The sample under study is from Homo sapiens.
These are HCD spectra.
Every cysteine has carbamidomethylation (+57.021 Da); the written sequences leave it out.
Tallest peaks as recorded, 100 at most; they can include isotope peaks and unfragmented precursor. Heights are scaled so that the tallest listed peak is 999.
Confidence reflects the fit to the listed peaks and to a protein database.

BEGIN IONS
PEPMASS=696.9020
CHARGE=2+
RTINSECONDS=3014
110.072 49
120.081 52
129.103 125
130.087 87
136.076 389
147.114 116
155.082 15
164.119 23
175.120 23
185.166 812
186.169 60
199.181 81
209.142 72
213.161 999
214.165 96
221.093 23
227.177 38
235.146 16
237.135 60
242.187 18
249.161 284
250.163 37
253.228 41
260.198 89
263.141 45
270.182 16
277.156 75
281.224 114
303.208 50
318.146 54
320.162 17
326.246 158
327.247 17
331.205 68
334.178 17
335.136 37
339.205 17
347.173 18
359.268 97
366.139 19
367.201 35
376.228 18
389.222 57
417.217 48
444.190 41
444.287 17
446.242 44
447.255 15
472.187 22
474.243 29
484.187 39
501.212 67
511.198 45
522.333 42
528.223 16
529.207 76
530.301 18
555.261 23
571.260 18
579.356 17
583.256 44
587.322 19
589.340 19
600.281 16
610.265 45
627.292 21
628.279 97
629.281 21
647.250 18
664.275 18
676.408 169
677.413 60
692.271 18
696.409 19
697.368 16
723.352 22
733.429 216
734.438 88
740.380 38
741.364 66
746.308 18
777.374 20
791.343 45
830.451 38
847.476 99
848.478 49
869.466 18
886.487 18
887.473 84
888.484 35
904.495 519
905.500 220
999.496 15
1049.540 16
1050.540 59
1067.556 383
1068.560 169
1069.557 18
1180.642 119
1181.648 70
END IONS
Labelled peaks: b2 213.16, a2 185.17, y9 904.50, imm Y 136.08, y10 1067.56, internal LY-CO 249.16, y9 isotope 905.50, y7 733.43, y10 isotope 1068.56, y6 676.41, b3 326.25, y1-H2O 129.10, y11 1180.64, y1 147.11, y8 847.48, y3 359.27, b2 isotope 214.17, y2 260.20, y7 isotope 734.44, y1-NH3 130.09, y9-NH3 887.47, internal LL-CO 199.18, internal LY 277.16, y11 isotope 1181.65, a2 isotope 186.17, y6 isotope 677.41, y10-NH3 1050.54, internal PGY 318.15, y8 isotope 848.48, internal PGYV 417.22, internal YV 263.14, y4 522.33, internal LL 227.18, y8-NH3 830.45, internal YGN 335.14, internal LY-CO isotope 250.16, y9-NH3 isotope 888.48, internal YG 221.09, y2-H2O 242.19, y10 2nd isotope 1069.56, internal YVL 376.23, internal PGYVL 530.30, internal LYG 334.18, y5 579.36, b3 isotope 327.25, internal GYV 320.16, internal YV-CO 235.15, internal GP 155.08
Best hit: VLLYGNGPGYVLK [99%]
Formula: C67H105N15O17
Error: +5.9 ppm
Backbone bonds with an ion: 11 of 12
Order not shown by the fragments: V1-L2